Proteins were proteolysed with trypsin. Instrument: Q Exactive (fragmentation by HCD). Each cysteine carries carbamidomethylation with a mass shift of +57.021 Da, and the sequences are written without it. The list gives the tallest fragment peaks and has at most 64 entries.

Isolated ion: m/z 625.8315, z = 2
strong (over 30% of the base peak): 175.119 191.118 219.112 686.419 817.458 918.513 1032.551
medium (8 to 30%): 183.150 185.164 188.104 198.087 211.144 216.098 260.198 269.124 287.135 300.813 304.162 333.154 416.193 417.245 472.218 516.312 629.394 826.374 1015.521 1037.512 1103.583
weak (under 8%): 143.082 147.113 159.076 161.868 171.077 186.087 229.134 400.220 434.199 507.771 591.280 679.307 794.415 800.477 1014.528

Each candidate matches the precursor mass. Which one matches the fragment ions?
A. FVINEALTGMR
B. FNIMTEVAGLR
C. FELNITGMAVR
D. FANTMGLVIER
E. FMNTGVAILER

The answer is FANTMGLVIER, option D.

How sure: 0.99
Peak annotations: 175.12 -> y1 +R; 304.16 -> y2 +E; 417.25 -> y3 +I; 516.31 -> y4 +V; 629.39 -> y5 +L; 686.42 -> y6 +G; 817.46 -> y7 +M; 918.51 -> y8 +T; 1032.55 -> y9 +N; 1103.58 -> y10 +A; 219.11 -> b2 +FA; 333.15 -> b3 +N; 434.20 -> b4 +T; 287.14 -> y2-NH3; 400.22 -> y3-NH3; 1014.53 -> y9-H2O; 1015.52 -> y9-NH3; 507.77 -> y9-H2O 2+; 416.19 -> b4-H2O; 191.12 -> a2; 186.09 -> int(AN); 188.10 -> int(NT-CO); 198.09 -> int(NT-H2O); 216.10 -> int(NT)